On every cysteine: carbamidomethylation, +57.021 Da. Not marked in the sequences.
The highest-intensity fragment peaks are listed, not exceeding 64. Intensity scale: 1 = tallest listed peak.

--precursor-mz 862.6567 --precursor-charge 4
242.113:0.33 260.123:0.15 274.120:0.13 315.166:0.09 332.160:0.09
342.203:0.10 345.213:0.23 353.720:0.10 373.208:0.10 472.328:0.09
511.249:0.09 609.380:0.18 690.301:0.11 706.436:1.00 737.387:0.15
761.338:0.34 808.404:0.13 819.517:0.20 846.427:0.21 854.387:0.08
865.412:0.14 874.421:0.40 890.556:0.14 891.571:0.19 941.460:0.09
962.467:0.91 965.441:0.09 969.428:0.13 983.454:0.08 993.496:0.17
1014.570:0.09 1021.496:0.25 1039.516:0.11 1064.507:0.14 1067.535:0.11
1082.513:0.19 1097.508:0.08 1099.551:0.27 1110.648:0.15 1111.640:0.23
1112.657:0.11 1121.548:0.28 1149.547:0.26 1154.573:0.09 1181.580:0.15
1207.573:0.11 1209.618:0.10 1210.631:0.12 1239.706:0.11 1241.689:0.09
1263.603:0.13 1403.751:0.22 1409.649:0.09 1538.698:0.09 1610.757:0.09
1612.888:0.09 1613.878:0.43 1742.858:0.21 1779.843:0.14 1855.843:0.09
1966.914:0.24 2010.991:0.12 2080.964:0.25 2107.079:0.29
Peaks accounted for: 1207.573 -> y(10), 690.301 -> b(5), 761.338 -> b(6), 874.421 -> b(7), 1021.496 -> b(8), 511.249 -> b(8)^2, 1149.547 -> b(9), 1779.843 -> b(15)-18, 846.427 -> a(7), 993.496 -> a(8), 1121.548 -> a(9)
Peptide candidates:
1. FRCPEALFQPSFLGM[Oxidation]ESAGVHETTFNSIMK - low, 60%

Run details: In terms of species, the sample is from Schistosoma mansoni. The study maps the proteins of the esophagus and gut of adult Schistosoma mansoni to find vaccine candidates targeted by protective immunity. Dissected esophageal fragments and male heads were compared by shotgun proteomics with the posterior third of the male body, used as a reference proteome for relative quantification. Sample conditions: material: male head; time: adult, 45 days after mouse infection; sex: male. Enzymatic digestion was performed using trypsin.